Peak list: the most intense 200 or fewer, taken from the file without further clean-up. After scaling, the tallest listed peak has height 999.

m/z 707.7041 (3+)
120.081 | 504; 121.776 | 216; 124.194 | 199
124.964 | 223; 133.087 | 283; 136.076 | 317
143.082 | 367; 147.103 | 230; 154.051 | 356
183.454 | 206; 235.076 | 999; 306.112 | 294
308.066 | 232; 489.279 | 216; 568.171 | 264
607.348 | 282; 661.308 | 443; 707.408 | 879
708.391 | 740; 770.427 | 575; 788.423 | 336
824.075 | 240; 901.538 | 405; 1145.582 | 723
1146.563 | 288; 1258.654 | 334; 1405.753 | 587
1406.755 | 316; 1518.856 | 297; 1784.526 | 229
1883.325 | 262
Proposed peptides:
- SM(+15.99)APSIIFIDEIDAIGKER: probable
PTMs: oxidation on M2
Precursor error: +3.8 ppm
Cleavages seen: 7 of 18
Taxon: Saccharomyces cerevisiae
Explained peaks: 120.081 (F immonium), 235.076 (b2), 306.112 (b3), 489.279 (y4), 770.427 (y7-H2O), 788.423 (y7), 1145.582 (y10), 1258.654 (y11), 1405.753 (y12), 1406.755 (y12 13C)

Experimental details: The sample was obtained from Saccharomyces cerevisiae. The study screens AMPylated (and phosphorylated) proteins in yeast mitochondria from wild-type cells and cells lacking the SelO-family AMPylase Fmp40. Percoll-purified mitochondria from both strains were analysed label-free, alongside Trx3-myc pull-downs from both backgrounds. A role for Atp16 serine 29 modification in ATP synthase coupling was then tested with point mutants. Digested with trypsin. Tandem mass spectra were obtained by HCD.